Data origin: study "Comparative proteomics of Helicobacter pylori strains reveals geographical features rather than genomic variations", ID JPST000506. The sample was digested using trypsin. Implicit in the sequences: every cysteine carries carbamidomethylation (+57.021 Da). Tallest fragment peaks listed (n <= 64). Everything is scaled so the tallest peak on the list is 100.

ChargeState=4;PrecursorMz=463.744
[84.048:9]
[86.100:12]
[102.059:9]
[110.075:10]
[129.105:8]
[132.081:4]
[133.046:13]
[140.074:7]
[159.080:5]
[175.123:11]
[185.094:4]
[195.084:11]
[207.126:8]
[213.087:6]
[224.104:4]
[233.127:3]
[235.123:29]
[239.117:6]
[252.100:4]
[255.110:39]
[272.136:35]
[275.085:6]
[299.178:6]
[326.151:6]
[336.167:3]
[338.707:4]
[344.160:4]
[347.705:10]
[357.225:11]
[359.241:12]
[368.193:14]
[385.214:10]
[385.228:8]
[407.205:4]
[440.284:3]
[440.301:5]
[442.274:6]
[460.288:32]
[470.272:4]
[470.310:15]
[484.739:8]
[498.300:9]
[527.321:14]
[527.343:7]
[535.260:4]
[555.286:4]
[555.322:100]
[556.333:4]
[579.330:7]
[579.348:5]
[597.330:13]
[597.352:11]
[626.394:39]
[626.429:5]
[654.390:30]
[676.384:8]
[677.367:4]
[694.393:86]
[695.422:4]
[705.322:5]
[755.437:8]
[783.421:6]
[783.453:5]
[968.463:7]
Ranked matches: {"DRIIGVETGGCPHTAIR": "near certain, 99%"}
Modifications: only the fixed ones; Elemental formula: C77H130N26O25S; Calculated monoisotopic mass: 1850.9421 Da; Protein's organism: Helicobacter pylori; Neutral mass: 1850.947 Da; Order taken from the database: D1-R2, G9-C11, A15-R17
Assignments: y3 (359.241), y4 (460.288), y5 (597.352), y5++ (299.178), y6 (694.393), y6++ (347.705), y9 (968.463), y9++ (484.739), y10++ (535.260), b2 (272.136), b3 (385.214), b4 (498.300), b5 (555.322), b6 (654.390), b7 (783.421), y4-H2O (442.274), y5-H2O (579.330), y6-H2O (676.384), y6-NH3 (677.367), b2-NH3 (255.110), b3-NH3 (368.193), a3 (357.225), a6 (626.394), a7 (755.437), int PHT (336.167), int PHTA (407.205)